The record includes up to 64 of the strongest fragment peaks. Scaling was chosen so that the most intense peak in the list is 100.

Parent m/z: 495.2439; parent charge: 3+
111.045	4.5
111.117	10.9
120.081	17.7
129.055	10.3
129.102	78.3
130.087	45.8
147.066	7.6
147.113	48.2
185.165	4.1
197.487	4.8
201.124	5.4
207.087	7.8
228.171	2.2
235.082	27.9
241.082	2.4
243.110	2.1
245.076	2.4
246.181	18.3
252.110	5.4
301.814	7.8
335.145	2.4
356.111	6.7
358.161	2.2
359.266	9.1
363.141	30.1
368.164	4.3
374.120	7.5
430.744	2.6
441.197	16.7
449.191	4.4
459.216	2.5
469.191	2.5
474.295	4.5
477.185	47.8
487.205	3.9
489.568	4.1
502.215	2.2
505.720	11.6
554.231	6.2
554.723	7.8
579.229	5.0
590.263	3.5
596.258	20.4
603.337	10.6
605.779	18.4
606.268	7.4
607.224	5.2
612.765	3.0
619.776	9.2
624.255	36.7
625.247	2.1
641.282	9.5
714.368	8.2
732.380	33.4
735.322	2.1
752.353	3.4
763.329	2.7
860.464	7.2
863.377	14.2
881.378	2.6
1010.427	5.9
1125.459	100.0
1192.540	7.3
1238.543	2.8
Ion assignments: b9 at 1125.459 | y1-18 at 129.102 | y1 at 147.113 | b4 at 477.185 | y1-17 at 130.087 | b5 at 624.255 | y6 at 732.380 | b3 at 363.141 | b2 at 235.082 | a5 at 596.258 | y2 at 246.181 | imm(F) at 120.081 | b7^2+ at 441.197 | b7-18 at 863.377 | b8^2+ at 505.720 | y5 at 603.337 | b10^2+ at 619.776 | y3 at 359.266 | y6-18 at 714.368 | b9-17^2+ at 554.723 | a2 at 207.087 | int EED at 374.120 | y7 at 860.464 | int EED-18 at 356.111 | b9-18^2+ at 554.231 | b8 at 1010.427 | b5-17 at 607.224 | y4 at 474.295 | a4 at 449.191 | b6-17^2+ at 368.164 | precursor-17^3+ at 489.568 | int EEDI at 487.205 | b6 at 752.353 | b10 at 1238.543 | y7^2+ at 430.744 | b7 at 881.378 | a3 at 335.145 | int ED at 245.076 | int KEED at 502.215 | y2-18 at 228.171 | int EDI at 358.161 | int QN at 243.110 | b6-17 at 735.322
Peptide: D(-h2o)HQNFKEEDIVK
Match confidence: strong
Modifications: dehydration on D1 | Elemental formula: C65H98N18O22 | Precursor error: -0.3 ppm | Bonds covered: 10 of 11 | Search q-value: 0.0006 | Protein match: Uncharacterized protein (SMACR_07978, A0A8S8ZTL5) | Residues the ladder does not order: D1-H2

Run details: The sample was sourced from Sordaria macrospora. Sample conditions: strain: R19027 (wild type); genotype: wild type; genome: PRJNA391581; material: mycelium; time: 7 days; medium: BMM liquid medium; method: trypsin digestion, pH 8. Protein cleavage by trypsin.